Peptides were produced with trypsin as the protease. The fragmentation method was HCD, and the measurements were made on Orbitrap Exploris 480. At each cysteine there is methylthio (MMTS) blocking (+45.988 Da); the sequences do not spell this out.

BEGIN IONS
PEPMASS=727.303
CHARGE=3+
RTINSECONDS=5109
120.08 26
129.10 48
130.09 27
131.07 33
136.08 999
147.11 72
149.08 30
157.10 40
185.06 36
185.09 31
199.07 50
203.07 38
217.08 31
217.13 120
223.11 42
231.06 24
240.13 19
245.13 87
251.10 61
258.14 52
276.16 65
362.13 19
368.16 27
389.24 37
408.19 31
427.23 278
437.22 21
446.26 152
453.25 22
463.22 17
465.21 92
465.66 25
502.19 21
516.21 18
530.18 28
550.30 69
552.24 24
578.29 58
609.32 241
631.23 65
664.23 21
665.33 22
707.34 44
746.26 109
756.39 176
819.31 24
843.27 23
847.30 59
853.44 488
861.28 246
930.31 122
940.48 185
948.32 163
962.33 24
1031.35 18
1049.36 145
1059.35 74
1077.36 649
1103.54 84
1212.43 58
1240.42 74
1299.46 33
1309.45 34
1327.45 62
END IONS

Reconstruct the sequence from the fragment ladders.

The precursor appears at m/z 727.303 with charge 3+; its neutral mass is 2178.887 Da.

From the C-terminus, the y series, with water plus one proton (19.018) as its origin:
y1 147.11: +128.09 = K
y2 276.16: +129.05 = E
y3 389.24: +113.08 = L/I
y4 446.26: +57.02 = G
y5 609.32: +163.06 = Y
y6 756.39: +147.07 = F
y7 853.44: +97.05 = P
y8 940.48: +87.04 = S
y9 1103.54: +163.06 = Y
How far from the last y ion to MH+? 1076.35 = a gap that this step does not resolve

b series | from N-terminus | start H+ (1.007):
b2 231.06: +230.05 = tentatively D + D
b4 502.19: +271.13 = a gap that fits D + R (order open)
b5 631.23: +129.04 = E
b6 746.26: +115.03 = D
b7 861.28: +115.02 = D
b8 948.32: +87.04 = S
b9 1077.36: +129.04 = E
b10 1240.42: +163.06 = Y
b11 1327.45: +87.03 = S

That gives (230.05 Da)(271.13 Da)EDDSEYSPFYGLEK; these steps do not settle the rest. Mass does not tell L from I, so L stands for either.

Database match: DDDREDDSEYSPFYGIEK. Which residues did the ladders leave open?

Gap 230.05 -> DD (230.054)
Gap 271.13 -> DR (271.128)
The peptide's calculated mass is 2178.887 Da.

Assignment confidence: confident, 99%
Peak assignments:
* 120.08 = imm(F)
* 129.10 = y1-H2O
* 130.09 = y1-NH3
* 136.08 = imm(Y)
* 147.11 = y1
* 157.10 = int. SP-CO
* 185.09 = int. SP
* 199.07 = int. SE-H2O
* 203.07 = a2
* 217.08 = int. SE
* 217.13 = int. PF-CO
* 223.11 = int. YS-CO
* 231.06 = b2
* 245.13 = int. PF
* 251.10 = int. YS
* 258.14 = y2-H2O
* 276.16 = y2
* 368.16 = int. FYG
* 389.24 = y3
* 408.19 = int. PFY
* 427.23 = y7++
* 446.26 = y4
* 463.22 = int. YGIE
* 465.21 = int. PFYG
* 465.66 = b8-H2O++
* 502.19 = b4
* 516.21 = int. DDRE
* 530.18 = b9-H2O++
* 578.29 = int. PFYGI
* 609.32 = y5
* 631.23 = b5
* 664.23 = b11++
* 707.34 = int. PFYGIE
* 746.26 = b6
* 756.39 = y6
* 843.27 = b7-H2O
* 853.44 = y7
* 861.28 = b7
* 930.31 = b8-H2O
* 940.48 = y8
* 948.32 = b8
* 1049.36 = a9
* 1059.35 = b9-H2O
* 1077.36 = b9
* 1103.54 = y9
* 1212.43 = a10
* 1240.42 = b10
* 1299.46 = a11
* 1309.45 = b11-H2O
* 1327.45 = b11